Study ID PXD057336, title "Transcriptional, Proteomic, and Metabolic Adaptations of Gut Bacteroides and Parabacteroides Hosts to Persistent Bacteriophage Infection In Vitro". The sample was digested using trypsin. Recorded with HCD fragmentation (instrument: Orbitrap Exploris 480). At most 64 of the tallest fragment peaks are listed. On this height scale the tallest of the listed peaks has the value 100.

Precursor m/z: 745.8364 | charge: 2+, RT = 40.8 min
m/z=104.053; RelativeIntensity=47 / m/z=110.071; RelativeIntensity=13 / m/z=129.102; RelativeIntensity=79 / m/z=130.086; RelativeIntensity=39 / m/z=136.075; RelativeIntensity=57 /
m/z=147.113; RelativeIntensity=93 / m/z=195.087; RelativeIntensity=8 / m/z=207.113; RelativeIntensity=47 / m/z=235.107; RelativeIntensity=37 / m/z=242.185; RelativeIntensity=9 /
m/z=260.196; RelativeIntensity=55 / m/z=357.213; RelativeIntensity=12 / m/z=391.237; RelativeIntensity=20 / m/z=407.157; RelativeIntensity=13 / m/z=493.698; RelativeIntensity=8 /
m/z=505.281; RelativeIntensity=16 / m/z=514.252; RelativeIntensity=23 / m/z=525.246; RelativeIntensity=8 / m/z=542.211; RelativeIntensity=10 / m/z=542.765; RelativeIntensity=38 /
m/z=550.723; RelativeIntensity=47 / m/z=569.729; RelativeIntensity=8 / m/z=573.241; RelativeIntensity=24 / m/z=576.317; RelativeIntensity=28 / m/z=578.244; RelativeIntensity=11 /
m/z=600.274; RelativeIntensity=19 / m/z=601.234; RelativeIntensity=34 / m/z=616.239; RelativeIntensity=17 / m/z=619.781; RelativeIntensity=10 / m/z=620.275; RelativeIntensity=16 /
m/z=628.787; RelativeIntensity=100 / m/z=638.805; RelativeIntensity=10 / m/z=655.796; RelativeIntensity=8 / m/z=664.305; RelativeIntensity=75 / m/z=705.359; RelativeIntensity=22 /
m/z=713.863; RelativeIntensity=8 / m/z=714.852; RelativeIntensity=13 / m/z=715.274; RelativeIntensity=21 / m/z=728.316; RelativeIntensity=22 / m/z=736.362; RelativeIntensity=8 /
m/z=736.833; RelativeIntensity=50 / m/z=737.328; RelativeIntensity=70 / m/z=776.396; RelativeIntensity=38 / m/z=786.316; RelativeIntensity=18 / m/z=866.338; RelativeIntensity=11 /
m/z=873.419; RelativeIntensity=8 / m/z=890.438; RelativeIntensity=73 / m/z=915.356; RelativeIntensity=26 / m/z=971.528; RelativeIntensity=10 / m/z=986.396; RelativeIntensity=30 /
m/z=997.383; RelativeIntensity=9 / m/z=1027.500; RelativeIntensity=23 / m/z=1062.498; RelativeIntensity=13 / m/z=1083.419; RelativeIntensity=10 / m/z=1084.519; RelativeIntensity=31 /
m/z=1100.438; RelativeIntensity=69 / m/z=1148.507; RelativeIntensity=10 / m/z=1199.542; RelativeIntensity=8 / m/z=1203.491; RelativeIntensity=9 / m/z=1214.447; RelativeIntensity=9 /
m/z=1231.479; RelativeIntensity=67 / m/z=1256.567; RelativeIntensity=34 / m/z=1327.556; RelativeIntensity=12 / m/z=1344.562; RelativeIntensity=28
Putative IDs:
1. YAGDGHNAEANMLK | very strong, 99%
Mods: none
Elemental formula: C62H95N19O22S
Precursor error: -2.5 ppm
Share of listed intensity explained: 90%
Cleavages seen: 13 of 13
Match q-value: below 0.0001
Neutral mass: 1489.658 Da
Residues whose order the peaks leave open: none
Ions assigned: 104.053 is imm(M) | 110.071 is imm(H) | 129.102 is y1-H2O | 130.086 is y1-NH3 | 136.075 is imm(Y) | 147.113 is y1 | 195.087 is internal GH | 207.113 is a2 | 235.107 is b2 | 242.185 is y2-H2O | 260.196 is y2 | 391.237 is y3 | 407.157 is b4 | 493.698 is b10++ | 505.281 is y4 | 514.252 is y9++ | 542.211 is b11-NH3++ | 542.765 is y10++ | 550.723 is b11++ | 573.241 is a6 | 576.317 is y5 | 600.274 is y11++ | 601.234 is b6 | 616.239 is b12++ | 619.781 is y12-H2O++ | 620.275 is y12-NH3++ | 628.787 is y12++ | 655.796 is y13-NH3++ | 664.305 is y13++ | 705.359 is y6 | 715.274 is b7 | 736.833 is parent-H2O++ | 737.328 is parent-NH3++ | 776.396 is y7 | 786.316 is b8 | 873.419 is y8-NH3 | 890.438 is y8 | 915.356 is b9 | 986.396 is b10 | 1027.500 is y9 | 1083.419 is b11-NH3 | 1084.519 is y10 | 1100.438 is b11 | 1199.542 is y11 | 1214.447 is b12-NH3 | 1231.479 is b12 | 1256.567 is y12 | 1344.562 is b13